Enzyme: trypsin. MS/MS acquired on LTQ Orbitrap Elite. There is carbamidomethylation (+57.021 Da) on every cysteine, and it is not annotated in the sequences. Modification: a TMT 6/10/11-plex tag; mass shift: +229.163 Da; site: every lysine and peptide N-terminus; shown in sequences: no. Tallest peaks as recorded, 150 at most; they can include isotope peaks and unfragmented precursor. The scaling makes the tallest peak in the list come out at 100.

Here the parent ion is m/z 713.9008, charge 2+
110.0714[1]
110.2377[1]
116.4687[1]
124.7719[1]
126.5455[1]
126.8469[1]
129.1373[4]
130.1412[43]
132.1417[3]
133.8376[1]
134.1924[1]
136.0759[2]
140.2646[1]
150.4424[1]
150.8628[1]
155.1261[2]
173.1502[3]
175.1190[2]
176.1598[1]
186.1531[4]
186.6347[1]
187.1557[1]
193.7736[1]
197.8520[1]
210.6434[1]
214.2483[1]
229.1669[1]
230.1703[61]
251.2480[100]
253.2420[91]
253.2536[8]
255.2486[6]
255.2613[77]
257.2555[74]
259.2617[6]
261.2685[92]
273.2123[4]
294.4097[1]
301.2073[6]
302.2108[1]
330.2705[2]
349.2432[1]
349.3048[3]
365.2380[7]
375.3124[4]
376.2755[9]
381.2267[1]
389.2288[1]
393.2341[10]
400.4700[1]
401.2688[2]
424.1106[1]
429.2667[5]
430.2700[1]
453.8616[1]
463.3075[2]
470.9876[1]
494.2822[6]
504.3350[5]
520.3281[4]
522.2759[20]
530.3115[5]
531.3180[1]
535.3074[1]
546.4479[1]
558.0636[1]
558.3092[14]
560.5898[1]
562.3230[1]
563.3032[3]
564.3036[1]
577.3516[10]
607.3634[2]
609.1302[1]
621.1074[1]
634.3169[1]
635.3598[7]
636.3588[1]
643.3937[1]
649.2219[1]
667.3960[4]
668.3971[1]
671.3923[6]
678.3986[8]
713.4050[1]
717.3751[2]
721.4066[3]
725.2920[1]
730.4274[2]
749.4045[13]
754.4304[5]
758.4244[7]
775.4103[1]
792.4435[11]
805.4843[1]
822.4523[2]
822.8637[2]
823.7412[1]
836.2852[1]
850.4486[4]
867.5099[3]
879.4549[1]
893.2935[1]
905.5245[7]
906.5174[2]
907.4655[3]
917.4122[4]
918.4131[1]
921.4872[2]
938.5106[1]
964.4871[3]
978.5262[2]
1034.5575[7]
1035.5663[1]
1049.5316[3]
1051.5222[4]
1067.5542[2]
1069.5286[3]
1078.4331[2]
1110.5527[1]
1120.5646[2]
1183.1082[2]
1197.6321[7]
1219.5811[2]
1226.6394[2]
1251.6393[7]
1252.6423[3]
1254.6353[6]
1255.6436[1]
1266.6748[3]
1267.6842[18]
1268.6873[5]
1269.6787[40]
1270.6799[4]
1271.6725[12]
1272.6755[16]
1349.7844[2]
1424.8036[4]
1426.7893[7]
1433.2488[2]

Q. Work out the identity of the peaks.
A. 129.14 (tag reporter), 130.14 (tag reporter), 136.08 (immonium Y), 230.17 (whole tag), 365.24 (a1), 376.28 (y1), 393.23 (b1), 463.31 (y2), 494.28 (a2), 520.33 (y3), 522.28 (b2), 577.35 (y4), 607.36 (a3), 635.36 (b3), 636.36 (b3 M+1), 678.40 (y5), 721.41 (a4), 749.40 (b4), 775.41 (y6-NH3), 792.44 (y6), 822.45 (a5), 850.45 (b5), 905.52 (y7), 907.47 (b6), 964.49 (b7), 1034.56 (y8), 1035.57 (y8 M+1), 1051.52 (b8), 1426.79 (prec)

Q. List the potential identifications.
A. YELNTGGSK, near certain
Further peaks fit a co-eluting peptide: AQELSYQK, 2+, precursor 712.91. Ions: 429.27 (b2), 504.34 (y2), 558.31 (b3), 667.40 (y3), 671.39 (b4), 754.43 (y4), 758.42 (b5), 867.51 (y5), 921.49 (b6)